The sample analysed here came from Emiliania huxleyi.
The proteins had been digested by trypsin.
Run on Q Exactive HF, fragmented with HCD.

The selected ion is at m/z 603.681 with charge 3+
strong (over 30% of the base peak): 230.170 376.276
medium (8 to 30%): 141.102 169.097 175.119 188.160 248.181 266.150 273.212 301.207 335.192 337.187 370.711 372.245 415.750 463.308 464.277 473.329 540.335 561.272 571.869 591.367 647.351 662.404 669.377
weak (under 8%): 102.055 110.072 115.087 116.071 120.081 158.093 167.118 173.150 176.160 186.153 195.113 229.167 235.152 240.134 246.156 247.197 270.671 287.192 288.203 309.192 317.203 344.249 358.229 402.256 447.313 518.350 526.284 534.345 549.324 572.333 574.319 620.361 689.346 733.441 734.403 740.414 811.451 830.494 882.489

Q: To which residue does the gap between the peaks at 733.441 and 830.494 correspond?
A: The spacing comes out at 97.053. That corresponds to proline (P), residue mass 97.053.

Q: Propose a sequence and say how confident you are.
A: [TMT6plex]-AAPAEAAAPPAAGASK[TMT6plex] (very high, 99%)

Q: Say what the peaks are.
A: {"tag ion": 230.170, "y1": 376.276, "y8++": 464.277, "b2": 372.245, "b5": 669.377, "y4": 591.367, "b1": 301.207, "y2": 463.308, "y5": 662.404, "internal APP": 266.150, "a1": 273.212, "y7++": 415.750, "b4": 540.335, "internal AAPP": 337.187, "internal APA": 240.134, "b7": 811.451, "b6": 740.414, "y7": 830.494, "y6": 733.441, "y3": 534.345, "b8": 882.489, "imm(E)": 102.055, "a2": 344.249}